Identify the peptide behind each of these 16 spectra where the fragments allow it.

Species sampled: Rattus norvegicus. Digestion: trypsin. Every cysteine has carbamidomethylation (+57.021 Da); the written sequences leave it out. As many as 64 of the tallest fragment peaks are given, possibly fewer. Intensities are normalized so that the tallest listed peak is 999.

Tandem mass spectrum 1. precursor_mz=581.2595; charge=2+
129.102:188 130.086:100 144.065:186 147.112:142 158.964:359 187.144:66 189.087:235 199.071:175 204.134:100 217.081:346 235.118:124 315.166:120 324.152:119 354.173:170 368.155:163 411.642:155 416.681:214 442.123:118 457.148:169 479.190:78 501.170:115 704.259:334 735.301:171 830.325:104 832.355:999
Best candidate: DTLPHEDQGK with a sodium ion in place of a proton (+21.982 Da) (unlocalised)
Certainty: 90%
Assigned peaks: {"147.11": "y1", "204.13": "y2", "735.30": "y6", "368.16": "y6^2+", "832.36": "y7", "416.68": "y7^2+", "217.08": "b2", "830.33": "b7", "129.10": "y1-18", "130.09": "y1-17", "315.17": "y3-17", "199.07": "b2-18", "189.09": "a2", "235.12": "internal PH", "501.17": "internal PHE(+21.98)D"}

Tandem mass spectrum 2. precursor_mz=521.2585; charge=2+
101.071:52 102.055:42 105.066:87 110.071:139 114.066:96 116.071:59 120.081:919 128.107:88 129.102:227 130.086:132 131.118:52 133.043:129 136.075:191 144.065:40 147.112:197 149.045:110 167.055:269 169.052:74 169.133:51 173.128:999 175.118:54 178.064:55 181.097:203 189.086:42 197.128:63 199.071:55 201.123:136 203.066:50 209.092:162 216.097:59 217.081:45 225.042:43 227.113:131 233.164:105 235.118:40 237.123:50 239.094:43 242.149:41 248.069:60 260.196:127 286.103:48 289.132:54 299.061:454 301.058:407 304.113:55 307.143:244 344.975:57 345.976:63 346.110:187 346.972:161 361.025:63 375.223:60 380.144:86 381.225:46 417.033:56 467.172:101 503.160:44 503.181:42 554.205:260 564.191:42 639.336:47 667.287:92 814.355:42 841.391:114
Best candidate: SISDTYDLK
Certainty: 75%
Other possibilities: another sequence or form 25%
Assigned peaks: {"147.11": "y1", "260.20": "y2", "375.22": "y3", "639.34": "y5", "841.39": "y7", "201.12": "b2", "667.29": "b6", "129.10": "y1-18", "130.09": "y1-17", "173.13": "a2", "286.10": "internal SDT-18", "304.11": "internal SDT", "380.14": "internal DTY", "467.17": "internal SDTY", "136.08": "Y immonium"}

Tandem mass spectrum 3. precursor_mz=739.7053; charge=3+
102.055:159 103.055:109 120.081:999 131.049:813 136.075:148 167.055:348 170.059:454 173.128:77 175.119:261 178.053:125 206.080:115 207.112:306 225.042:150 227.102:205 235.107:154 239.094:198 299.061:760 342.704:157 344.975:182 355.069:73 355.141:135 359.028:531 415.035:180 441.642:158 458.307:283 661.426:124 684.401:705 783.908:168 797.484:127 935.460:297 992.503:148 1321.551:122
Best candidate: FSISTDYNLEEVLPELGIR and a sodium ion in place of a proton (+21.982 Da), position not fixed by the fragments
Certainty: 40%
Other possibilities: another sequence or form 60%
Assigned peaks: {"175.12": "y1", "458.31": "y4", "684.40": "y6", "342.70": "y6^2+", "797.48": "y7", "783.91": "y13^2+", "935.46": "y16^2+", "235.11": "b2", "1321.55": "b11", "207.11": "a2", "227.10": "internal PE", "102.06": "E immonium", "120.08": "F immonium", "136.08": "Y immonium"}

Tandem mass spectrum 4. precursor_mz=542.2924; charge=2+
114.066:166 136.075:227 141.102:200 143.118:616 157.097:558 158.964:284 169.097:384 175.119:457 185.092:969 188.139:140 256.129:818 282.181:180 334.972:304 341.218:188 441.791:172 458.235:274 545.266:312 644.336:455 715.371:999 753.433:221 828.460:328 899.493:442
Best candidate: SPALAVSPGER
Certainty: 99%
Bonds covered: 7 of 10
Assigned peaks: {"175.12": "y1", "458.24": "y4", "545.27": "y5", "644.34": "y6", "715.37": "y7", "828.46": "y8", "899.49": "y9", "185.09": "b2", "256.13": "b3", "157.10": "a2", "141.10": "internal PA-28", "169.10": "internal PA", "282.18": "internal PAL"}

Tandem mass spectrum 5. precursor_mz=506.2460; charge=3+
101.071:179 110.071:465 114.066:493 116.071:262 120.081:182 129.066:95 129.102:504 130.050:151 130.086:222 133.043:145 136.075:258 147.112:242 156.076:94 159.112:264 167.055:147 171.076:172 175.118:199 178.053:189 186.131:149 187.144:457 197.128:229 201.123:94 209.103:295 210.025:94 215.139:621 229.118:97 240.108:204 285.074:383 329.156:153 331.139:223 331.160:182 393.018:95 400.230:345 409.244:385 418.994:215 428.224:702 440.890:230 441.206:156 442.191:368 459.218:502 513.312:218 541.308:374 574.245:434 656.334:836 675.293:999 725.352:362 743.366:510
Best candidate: RDGVLDSVTDQD(-18.01)SK
Certainty: 80%
Other possibilities: RDGVLDSVTDQDS(-18.01)K 5%
Assigned peaks (top candidate): {"147.11": "y1", "331.16": "y3", "459.22": "y4", "574.25": "y5", "675.29": "y6", "329.16": "b3", "428.22": "b4", "541.31": "b5", "656.33": "b6", "743.37": "b7", "129.10": "y1-18", "130.09": "y1-17", "441.21": "y4-18", "442.19": "y4-17", "156.08": "b3-18^2+", "725.35": "b7-18", "400.23": "a4", "513.31": "a5", "201.12": "internal VT", "229.12": "internal LD", "101.07": "Q immonium"}

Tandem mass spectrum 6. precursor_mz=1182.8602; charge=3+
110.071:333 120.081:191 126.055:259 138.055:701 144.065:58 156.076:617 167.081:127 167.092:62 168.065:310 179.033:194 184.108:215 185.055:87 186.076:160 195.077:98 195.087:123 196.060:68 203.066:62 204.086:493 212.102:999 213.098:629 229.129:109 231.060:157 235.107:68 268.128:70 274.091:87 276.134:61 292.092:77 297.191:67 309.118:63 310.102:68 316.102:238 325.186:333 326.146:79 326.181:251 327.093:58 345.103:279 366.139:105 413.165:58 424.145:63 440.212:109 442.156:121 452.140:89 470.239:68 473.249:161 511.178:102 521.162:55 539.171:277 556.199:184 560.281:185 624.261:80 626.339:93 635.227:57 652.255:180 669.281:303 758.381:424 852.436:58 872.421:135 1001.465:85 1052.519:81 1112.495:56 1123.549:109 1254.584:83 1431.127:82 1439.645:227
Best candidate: DDNPNLPPFQRPEAEAMCTSFQENPTSFLGH
Certainty: 90%
Bonds covered: 13 of 30
Species: Rattus norvegicus
Assigned peaks: {"156.08": "y1", "213.10": "y2", "326.18": "y3", "473.25": "y4", "560.28": "y5", "758.38": "y7", "872.42": "y8", "1001.47": "y9", "1439.65": "y25^2+", "231.06": "b2", "345.10": "b3", "442.16": "b4", "556.20": "b5", "669.28": "b6", "195.09": "y2-18", "1112.50": "y10-17", "1431.13": "y25-17^2+", "327.09": "b3-18", "424.15": "b4-18", "539.17": "b5-17", "652.26": "b6-17", "203.07": "a2", "184.11": "internal NP-28", "212.10": "internal NP", "235.11": "internal SF", "276.13": "internal FQ", "325.19": "internal PNL", "326.15": "internal NPN", "470.24": "internal PPFQ", "626.34": "internal PPFQR", "110.07": "H immonium", "120.08": "F immonium"}

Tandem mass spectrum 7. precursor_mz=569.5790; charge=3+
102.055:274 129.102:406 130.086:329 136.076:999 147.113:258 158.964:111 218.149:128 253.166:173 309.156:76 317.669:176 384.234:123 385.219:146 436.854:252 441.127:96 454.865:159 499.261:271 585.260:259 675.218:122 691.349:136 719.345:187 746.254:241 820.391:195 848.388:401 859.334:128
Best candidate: LRDNYGELADCCAK and a sodium ion in place of a proton (+21.982 Da), position not fixed by the fragments
Certainty: 90%
Species: Rattus norvegicus
Assigned peaks: {"147.11": "y1", "218.15": "y2", "675.22": "y5", "746.25": "y6", "859.33": "y7", "385.22": "b3", "499.26": "b4", "719.35": "b6", "848.39": "b7", "585.26": "b10^2+", "129.10": "y1-18", "130.09": "y1-17", "253.17": "b2-17", "691.35": "a6", "820.39": "a7", "102.06": "E immonium", "136.08": "Y immonium"}

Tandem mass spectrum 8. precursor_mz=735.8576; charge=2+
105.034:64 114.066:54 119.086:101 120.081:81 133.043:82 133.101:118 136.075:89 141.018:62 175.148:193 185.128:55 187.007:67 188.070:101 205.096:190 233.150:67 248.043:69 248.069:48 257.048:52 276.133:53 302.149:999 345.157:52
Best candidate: ALCSFQIYSVPW
Certainty: 75%
Other possibilities: another sequence or form 25%
Assigned peaks: {"205.10": "y1", "302.15": "y2", "185.13": "b2", "345.16": "b3", "248.07": "internal CS", "276.13": "internal FQ", "120.08": "F immonium", "133.04": "C(cam) immonium", "136.08": "Y immonium"}

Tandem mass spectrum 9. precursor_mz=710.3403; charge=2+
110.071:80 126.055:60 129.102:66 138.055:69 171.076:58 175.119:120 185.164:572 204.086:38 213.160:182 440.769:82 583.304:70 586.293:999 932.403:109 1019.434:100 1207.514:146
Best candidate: VISTSGSSDPGQER
Certainty: 90%
Bonds covered: 5 of 13
Assigned peaks: {"175.12": "y1", "586.29": "y5", "932.40": "y9", "1019.43": "y10", "1207.51": "y12", "213.16": "b2", "185.16": "a2"}

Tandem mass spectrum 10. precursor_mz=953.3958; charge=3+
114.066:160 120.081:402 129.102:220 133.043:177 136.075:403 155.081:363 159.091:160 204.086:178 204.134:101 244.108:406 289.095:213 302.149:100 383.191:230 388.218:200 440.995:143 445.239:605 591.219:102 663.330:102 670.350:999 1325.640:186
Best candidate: GWYCECSPGFCEPGLDCLPQGPSGK
Certainty: 90%
Bonds covered: 6 of 24
Species: Rattus norvegicus
Assigned peaks: {"204.13": "y2", "388.22": "y4", "445.24": "y5", "670.35": "y7", "1325.64": "y13", "663.33": "y13^2+", "244.11": "b2", "129.10": "y1-18", "155.08": "internal PG", "302.15": "internal PGF", "383.19": "internal PGLD", "591.22": "internal PGFCE", "120.08": "F immonium", "133.04": "C(cam) immonium", "136.08": "Y immonium", "159.09": "W immonium"}

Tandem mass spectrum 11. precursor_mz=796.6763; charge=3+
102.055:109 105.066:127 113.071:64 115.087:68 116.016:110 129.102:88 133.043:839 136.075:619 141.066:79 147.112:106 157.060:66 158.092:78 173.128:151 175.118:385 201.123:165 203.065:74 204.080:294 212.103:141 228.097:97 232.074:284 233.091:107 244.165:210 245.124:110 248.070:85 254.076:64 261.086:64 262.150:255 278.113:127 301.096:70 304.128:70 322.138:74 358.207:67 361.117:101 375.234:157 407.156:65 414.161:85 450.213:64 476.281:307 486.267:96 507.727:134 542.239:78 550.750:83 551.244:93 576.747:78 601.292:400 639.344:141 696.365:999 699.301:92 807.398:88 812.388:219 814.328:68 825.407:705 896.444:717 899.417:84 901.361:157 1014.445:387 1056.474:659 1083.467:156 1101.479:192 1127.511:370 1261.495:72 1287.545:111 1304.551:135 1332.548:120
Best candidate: LSERDPNSDSCACAEGYTLSR
Certainty: 99%
Bonds covered: 17 of 20
Species: Rattus norvegicus
Assigned peaks: {"175.12": "y1", "262.15": "y2", "375.23": "y3", "476.28": "y4", "639.34": "y5", "696.37": "y6", "825.41": "y7", "896.44": "y8", "1056.47": "y9", "1127.51": "y10", "1287.55": "y11", "201.12": "b2", "486.27": "b4", "601.29": "b5", "812.39": "b7", "899.42": "b8", "450.21": "b8^2+", "1014.45": "b9", "507.73": "b9^2+", "1101.48": "b10", "551.24": "b10^2+", "1332.55": "b12", "158.09": "y1-17", "245.12": "y2-17", "358.21": "y3-17", "807.40": "y7-18", "1083.47": "b10-18", "542.24": "b10-18^2+", "173.13": "a2", "1304.55": "a12", "203.07": "internal SD", "204.08": "internal CA-28", "212.10": "internal PN", "232.07": "internal CA", "248.07": "internal SC", "304.13": "internal GYT-18", "322.14": "internal GYT", "361.12": "internal CAE", "414.16": "internal DPNS", "102.06": "E immonium", "133.04": "C(cam) immonium", "136.08": "Y immonium"}

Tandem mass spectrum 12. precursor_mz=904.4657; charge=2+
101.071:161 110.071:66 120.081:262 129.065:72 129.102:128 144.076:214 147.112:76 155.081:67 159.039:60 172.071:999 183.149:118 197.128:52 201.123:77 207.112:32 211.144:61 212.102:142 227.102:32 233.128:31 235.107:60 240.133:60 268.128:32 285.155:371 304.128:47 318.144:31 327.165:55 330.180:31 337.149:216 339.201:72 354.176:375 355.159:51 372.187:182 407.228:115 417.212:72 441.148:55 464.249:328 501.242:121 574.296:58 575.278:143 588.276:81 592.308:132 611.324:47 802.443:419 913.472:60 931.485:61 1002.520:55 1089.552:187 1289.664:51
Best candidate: (+43.01)-QLSFSLSAEPIQGPYK
Certainty: 90%
Bonds covered: 12 of 15
Assigned peaks: {"147.11": "y1", "407.23": "y3", "464.25": "y4", "592.31": "y5", "802.44": "y7", "931.49": "y8", "1002.52": "y9", "1089.55": "y10", "1289.66": "y12", "172.07": "b1", "285.16": "b2", "372.19": "b3", "129.10": "y1-18", "575.28": "y5-17", "913.47": "y8-18", "268.13": "b2-17", "354.18": "b3-18", "355.16": "b3-17", "501.24": "b4-18", "588.28": "b5-18", "144.08": "a1", "155.08": "internal GP", "183.15": "internal PI-28", "201.12": "internal LS", "207.11": "internal SF-28", "211.14": "internal PI", "227.10": "internal EP", "235.11": "internal SF", "318.14": "internal GPY", "339.20": "internal PIQ", "101.07": "Q immonium", "120.08": "F immonium"}

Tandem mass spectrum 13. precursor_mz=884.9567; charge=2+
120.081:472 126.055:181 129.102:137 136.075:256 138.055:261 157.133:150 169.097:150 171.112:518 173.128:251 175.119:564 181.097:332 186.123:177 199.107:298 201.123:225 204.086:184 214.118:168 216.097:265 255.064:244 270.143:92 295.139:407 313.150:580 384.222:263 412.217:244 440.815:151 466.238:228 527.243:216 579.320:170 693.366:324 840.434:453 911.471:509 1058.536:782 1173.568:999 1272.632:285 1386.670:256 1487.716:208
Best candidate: LAPTNVDFAFNLYQR
Certainty: 99%
Bonds covered: 11 of 14
Species: Rattus norvegicus
Assigned peaks: {"175.12": "y1", "466.24": "y3", "579.32": "y4", "693.37": "y5", "840.43": "y6", "911.47": "y7", "1058.54": "y8", "1173.57": "y9", "1272.63": "y10", "1386.67": "y11", "1487.72": "y12", "157.13": "a2", "169.10": "internal AP", "171.11": "internal PT-28", "181.10": "internal PT-18", "186.12": "internal NV-28", "199.11": "internal PT", "214.12": "internal NV", "216.10": "internal TN", "270.14": "internal APT", "295.14": "internal PTN-18", "313.15": "internal PTN", "412.22": "internal PTNV", "527.24": "internal PTNVD", "120.08": "F immonium", "136.08": "Y immonium"}

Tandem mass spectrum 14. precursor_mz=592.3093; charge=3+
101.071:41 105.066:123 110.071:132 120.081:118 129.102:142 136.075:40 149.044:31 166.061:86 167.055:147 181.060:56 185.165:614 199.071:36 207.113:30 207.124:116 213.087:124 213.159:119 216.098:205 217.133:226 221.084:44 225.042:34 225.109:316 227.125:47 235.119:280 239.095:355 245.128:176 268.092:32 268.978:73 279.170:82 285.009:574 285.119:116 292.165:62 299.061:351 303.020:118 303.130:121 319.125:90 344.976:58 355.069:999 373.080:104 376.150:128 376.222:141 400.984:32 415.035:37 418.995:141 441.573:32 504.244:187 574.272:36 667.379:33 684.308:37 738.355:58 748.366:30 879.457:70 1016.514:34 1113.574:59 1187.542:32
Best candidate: LVSQSFPHPDYKPFL
Certainty: 95%
Bonds covered: 7 of 14
Assigned peaks: {"279.17": "y2", "376.22": "y3", "667.38": "y5", "879.46": "y7", "1016.51": "y8", "1113.57": "y9", "213.16": "b2", "185.17": "a2", "101.07": "Q immonium", "110.07": "H immonium", "120.08": "F immonium", "136.08": "Y immonium"}

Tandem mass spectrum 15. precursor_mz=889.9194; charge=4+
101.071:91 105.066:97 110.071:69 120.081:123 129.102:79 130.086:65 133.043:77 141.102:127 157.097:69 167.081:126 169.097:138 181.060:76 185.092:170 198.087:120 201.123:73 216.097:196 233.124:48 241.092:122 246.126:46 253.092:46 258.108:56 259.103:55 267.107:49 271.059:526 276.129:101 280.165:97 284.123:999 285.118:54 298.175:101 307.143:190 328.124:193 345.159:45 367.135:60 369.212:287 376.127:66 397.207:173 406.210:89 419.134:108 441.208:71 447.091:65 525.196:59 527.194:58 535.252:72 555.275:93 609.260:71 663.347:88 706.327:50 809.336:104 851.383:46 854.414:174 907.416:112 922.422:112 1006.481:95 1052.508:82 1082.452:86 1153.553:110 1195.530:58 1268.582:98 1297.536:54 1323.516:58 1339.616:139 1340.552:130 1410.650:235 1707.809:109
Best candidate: (+43.01)-SQCLAEIEHDNIPADLPSIAADFVEDKEVCK
Certainty: 60%
Other possibilities: another sequence or form 40%
Assigned peaks: {"307.14": "y2", "406.21": "y3", "535.25": "y4", "663.35": "y5", "907.42": "y7", "1006.48": "y8", "1153.55": "y9", "1268.58": "y10", "1339.62": "y11", "1410.65": "y12", "1707.81": "y15", "854.41": "y15^2+", "1052.51": "y19^2+", "259.10": "b2", "419.13": "b3", "1340.55": "b11", "129.10": "y1-18", "130.09": "y1-17", "241.09": "b2-18", "1323.52": "b11-17", "258.11": "internal AAD", "280.17": "internal LPS-18", "284.12": "internal PAD", "298.18": "internal LPS", "345.16": "internal CLA", "367.14": "internal HDN", "369.21": "internal PSIA", "397.21": "internal IPAD", "555.28": "internal PSIAAD", "101.07": "Q immonium", "110.07": "H immonium", "120.08": "F immonium", "133.04": "C(cam) immonium"}

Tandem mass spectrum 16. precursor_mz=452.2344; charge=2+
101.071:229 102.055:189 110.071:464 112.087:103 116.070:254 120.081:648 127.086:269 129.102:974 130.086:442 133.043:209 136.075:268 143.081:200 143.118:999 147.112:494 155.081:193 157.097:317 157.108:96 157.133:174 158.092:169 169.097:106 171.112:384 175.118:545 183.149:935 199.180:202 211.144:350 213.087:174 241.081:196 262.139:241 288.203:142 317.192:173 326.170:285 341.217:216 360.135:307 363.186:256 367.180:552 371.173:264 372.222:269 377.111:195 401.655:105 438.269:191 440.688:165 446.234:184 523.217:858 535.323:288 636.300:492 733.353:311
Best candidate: VAPICTDK
Certainty: 99%
Bonds covered: 6 of 7
Assigned peaks: {"147.11": "y1", "262.14": "y2", "363.19": "y3", "523.22": "y4", "636.30": "y5", "733.35": "y6", "367.18": "y6^2+", "171.11": "b2", "129.10": "y1-18", "130.09": "y1-17", "143.12": "a2", "371.17": "internal PIC", "377.11": "internal CTD", "133.04": "C(cam) immonium"}